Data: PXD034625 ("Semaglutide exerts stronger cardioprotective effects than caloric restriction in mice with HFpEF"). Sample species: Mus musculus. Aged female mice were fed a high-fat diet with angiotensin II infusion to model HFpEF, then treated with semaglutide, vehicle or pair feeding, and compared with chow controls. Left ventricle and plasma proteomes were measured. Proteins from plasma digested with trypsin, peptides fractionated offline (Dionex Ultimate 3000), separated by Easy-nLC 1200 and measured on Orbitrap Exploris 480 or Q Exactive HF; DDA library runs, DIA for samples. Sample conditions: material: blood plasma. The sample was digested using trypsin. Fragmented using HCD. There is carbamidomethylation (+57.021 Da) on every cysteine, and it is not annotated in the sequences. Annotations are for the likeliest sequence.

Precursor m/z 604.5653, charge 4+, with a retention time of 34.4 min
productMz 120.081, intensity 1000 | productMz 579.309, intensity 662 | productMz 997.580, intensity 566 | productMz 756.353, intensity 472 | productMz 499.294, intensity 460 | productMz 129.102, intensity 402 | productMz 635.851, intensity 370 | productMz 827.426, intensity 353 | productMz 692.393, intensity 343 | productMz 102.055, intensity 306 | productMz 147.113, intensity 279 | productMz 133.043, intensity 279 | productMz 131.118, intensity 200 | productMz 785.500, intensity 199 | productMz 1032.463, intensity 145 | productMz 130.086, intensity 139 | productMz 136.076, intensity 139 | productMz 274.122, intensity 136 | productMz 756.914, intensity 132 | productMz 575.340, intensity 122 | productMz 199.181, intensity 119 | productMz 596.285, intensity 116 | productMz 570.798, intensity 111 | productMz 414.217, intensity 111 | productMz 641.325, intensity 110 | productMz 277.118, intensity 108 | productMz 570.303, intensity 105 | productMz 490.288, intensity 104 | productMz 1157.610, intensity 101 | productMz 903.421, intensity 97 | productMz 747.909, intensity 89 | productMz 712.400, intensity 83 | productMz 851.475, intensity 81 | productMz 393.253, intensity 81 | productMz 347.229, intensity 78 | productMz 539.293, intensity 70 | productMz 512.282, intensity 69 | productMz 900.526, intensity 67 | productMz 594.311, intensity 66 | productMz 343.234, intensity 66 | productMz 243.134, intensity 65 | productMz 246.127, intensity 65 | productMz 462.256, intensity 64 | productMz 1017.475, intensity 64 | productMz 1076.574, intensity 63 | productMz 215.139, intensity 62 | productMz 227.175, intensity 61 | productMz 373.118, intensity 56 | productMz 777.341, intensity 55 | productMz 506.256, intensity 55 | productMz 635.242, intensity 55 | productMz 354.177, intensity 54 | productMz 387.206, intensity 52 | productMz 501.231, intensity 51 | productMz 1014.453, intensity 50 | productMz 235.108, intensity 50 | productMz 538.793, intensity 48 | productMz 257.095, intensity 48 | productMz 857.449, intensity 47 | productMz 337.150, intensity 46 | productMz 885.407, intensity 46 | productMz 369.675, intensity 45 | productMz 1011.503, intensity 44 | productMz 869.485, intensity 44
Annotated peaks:
* 147.11 = y1 +K
* 343.23 = y3 +PV
* 785.50 = y7
* 393.25 = y7²⁺
* 900.53 = y8 +D
* 997.58 = y9 +P
* 499.29 = y9²⁺
* 1157.61 = y10 +C
* 579.31 = y10²⁺
* 635.85 = y11²⁺ +L
* 692.39 = y12²⁺ +L
* 756.91 = y13²⁺ +E
* 512.28 = b4
* 641.33 = b5 +E
* 756.35 = b6 +D
* 903.42 = b7 +F
* 1032.46 = b8 +E
* 129.10 = y1-H2O
* 130.09 = y1-NH3
* 490.29 = y9-H2O²⁺
* 570.30 = y10-H2O²⁺
* 570.80 = y10-NH3²⁺
* 747.91 = y13-H2O²⁺
* 369.68 = b6-H2O²⁺
* 885.41 = b7-H2O
* 1014.45 = b8-H2O
* 199.18 = int. LL-CO
* 215.14 = int. EL-CO
* 227.18 = int. LL
* 243.13 = int. EL
* 246.13 = int. LC-CO
* 274.12 = int. LC
* 277.12 = int. FE
* 373.12 = int. CPD
* 387.21 = int. LLC
* 501.23 = int. KQED
* 102.06 = immonium E
* 120.08 = immonium F
* 133.04 = immonium C(cam)
Candidate sequences:
  [+27.9949]-NLKQEDFELLCPDGTRKPVK - probable
Modifications: formylation on the N-terminus; Calculated mass: 2414.2264 Da; Precursor mass error: +2.4 ppm; Explained intensity: 78%; Bond coverage: 12 of 19; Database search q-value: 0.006; Measured neutral mass: 2414.232 Da; Order not shown by the fragments: N1-Q4, G14-K17, P18-V19